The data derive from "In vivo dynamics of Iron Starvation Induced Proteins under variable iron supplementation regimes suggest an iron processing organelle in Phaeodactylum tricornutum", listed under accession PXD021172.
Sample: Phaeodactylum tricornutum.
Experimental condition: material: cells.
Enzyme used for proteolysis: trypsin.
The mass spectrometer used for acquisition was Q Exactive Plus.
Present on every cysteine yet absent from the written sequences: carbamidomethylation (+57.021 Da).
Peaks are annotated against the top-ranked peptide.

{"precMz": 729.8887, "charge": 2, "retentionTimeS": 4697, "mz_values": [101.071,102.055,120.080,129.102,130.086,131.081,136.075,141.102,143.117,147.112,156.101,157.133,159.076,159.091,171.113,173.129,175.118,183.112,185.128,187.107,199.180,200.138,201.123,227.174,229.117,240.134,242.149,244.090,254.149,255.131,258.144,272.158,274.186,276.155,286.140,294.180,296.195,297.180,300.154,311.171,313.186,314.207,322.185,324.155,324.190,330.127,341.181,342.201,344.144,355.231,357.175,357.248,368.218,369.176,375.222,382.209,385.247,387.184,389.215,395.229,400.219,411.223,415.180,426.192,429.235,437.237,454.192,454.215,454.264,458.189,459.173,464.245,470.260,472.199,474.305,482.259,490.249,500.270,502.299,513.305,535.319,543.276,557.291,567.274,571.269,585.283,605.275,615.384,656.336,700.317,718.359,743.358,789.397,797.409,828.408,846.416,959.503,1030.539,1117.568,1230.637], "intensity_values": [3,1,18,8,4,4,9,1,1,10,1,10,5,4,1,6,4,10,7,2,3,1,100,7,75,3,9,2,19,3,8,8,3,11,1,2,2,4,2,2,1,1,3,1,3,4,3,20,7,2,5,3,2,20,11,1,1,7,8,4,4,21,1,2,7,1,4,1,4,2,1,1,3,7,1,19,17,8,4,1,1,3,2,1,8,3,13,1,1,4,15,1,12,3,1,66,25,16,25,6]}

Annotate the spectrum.
147.112 is y1; 276.155 is y2; 375.222 is y3; 490.249 is y4; 605.275 is y5; 718.359 is y6; 789.397 is y7; 846.416 is y8; 959.503 is y9; 1030.539 is y10; 1117.568 is y11; 229.117 is b2; 342.201 is b3; 429.235 is b4; 500.270 is b5; 129.102 is y1-H2O; 130.086 is y1-NH3; 258.144 is y2-H2O; 828.408 is y8-H2O; 324.190 is b3-H2O; 411.223 is b4-H2O; 482.259 is b5-H2O; 201.123 is a2; 314.207 is a3; 131.081 is internal-SA-CO; 143.117 is internal-IG-CO; 157.133 is internal-AI-CO; 159.076 is internal-SA; 171.113 is internal-IG; 185.128 is internal-AI; 199.180 is internal-IL-CO; 227.174 is internal-IL; 242.149 is internal-AIG; 254.149 is internal-LSA-H2O; 272.158 is internal-LSA; 300.154 is internal-ALD; 313.186 is internal-AIGA; 330.127 is internal-DDV; 344.144 is internal-LDD; 355.231 is internal-IGAL; 357.175 is internal-GALD; 415.180 is internal-ALDD; 459.173 is internal-DDVE; 102.055 is E immonium

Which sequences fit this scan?
DILSAIGALDDVEK (0.99)

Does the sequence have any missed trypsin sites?
None.

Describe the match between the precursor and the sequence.
Calculated m/z: 729.8879; error: +1.0 ppm.